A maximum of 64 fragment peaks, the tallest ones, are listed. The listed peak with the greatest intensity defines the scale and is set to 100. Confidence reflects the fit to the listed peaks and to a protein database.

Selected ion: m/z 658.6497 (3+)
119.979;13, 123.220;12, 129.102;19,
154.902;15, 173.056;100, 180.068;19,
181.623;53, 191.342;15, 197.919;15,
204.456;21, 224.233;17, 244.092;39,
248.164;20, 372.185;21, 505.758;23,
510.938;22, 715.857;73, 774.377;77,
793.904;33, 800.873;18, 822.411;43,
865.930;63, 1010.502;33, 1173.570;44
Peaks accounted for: 248.164 (y2 +TK) | 774.377 (y7) | 1010.502 (y9 +HV) | 505.758 (y9++) | 1173.570 (y10 +Y) | 715.857 (y13++ +ASV) | 793.904 (y15++ +GV) | 822.411 (y16++ +G) | 865.930 (y17++ +S) | 173.056 (b2 +DG) | 244.092 (b3 +A) | 129.102 (y1-H2O)
Candidate sequences:
* DGASGGVASVYHVGPEGWTK [fairly high]
Modifications: none | Elemental formula: C87H128N24O29 | Precursor error: -0.3 ppm | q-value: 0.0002 | Residues whose order the peaks leave open: D1-G2, G6-V7, A8-V10, H12-V13, G14-W18, T19-K20

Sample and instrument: The sample was obtained from Arabidopsis thaliana. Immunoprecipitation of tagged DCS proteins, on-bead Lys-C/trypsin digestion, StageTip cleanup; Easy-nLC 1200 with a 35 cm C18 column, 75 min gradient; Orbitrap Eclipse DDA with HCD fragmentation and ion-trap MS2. Proteolytic enzyme: trypsin. Fragmentation technique: HCD.